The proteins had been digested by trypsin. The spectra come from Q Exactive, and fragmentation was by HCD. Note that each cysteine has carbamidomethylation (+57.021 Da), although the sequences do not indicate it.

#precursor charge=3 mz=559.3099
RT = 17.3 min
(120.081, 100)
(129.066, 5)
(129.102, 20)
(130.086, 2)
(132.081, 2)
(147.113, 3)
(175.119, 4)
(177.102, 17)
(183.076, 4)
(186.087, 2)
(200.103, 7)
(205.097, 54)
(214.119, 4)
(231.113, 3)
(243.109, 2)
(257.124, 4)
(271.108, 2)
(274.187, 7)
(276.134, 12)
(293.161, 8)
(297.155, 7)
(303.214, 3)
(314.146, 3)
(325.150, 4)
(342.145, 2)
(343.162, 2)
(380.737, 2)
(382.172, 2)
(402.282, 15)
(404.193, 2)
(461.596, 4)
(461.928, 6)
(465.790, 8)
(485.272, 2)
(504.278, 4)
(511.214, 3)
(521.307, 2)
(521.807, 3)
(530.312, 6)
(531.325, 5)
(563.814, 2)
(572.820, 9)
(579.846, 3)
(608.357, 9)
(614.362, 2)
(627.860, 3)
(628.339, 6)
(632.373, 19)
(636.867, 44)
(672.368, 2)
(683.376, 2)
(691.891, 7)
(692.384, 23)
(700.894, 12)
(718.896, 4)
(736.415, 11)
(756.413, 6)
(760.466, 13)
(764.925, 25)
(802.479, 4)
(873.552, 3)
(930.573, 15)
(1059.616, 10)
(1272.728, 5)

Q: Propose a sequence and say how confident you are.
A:
#1 FGAQGGVEGLKTEVRK - almost certain, 99%

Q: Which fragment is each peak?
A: 147.113 = y1 +K, 303.214 = y2 +R, 402.282 = y3 +V, 531.325 = y4 +E, 632.373 = y5 +T, 760.466 = y6 +K, 380.737 = y6^2, 873.552 = y7 +L, 930.573 = y8 +G, 465.790 = y8^2, 1059.616 = y9 +E, 530.312 = y9^2, 579.846 = y10^2 +V, 608.357 = y11^2 +G, 1272.728 = y12 +G, 636.867 = y12^2, 700.894 = y13^2 +Q, 736.415 = y14^2 +A, 764.925 = y15^2 +G, 205.097 = b2 +FG, 276.134 = b3 +A, 404.193 = b4 +Q, 129.102 = y1-H2O, 130.086 = y1-NH3, 614.362 = y5-H2O, 521.307 = y9-H2O^2, 627.860 = y12-H2O^2, 691.891 = y13-H2O^2, 692.384 = y13-NH3^2, 177.102 = a2, 129.066 = internal GA, 186.087 = internal QG, 200.103 = internal AQ, 214.119 = internal GGV, 243.109 = internal QGG, 257.124 = internal GAQ, 314.146 = internal GAQG, 343.162 = internal GGVE, 120.081 = imm. F, 521.807 = y9-H2O^2 iso1

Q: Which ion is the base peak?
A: Ion: imm. F. m/z: 120.081. Corresponds to the immonium ion of phenylalanine.

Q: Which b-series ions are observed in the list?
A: b2, b3 and b4.

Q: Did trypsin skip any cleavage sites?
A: Cleavage did not occur after K11 and R15; the total is 2.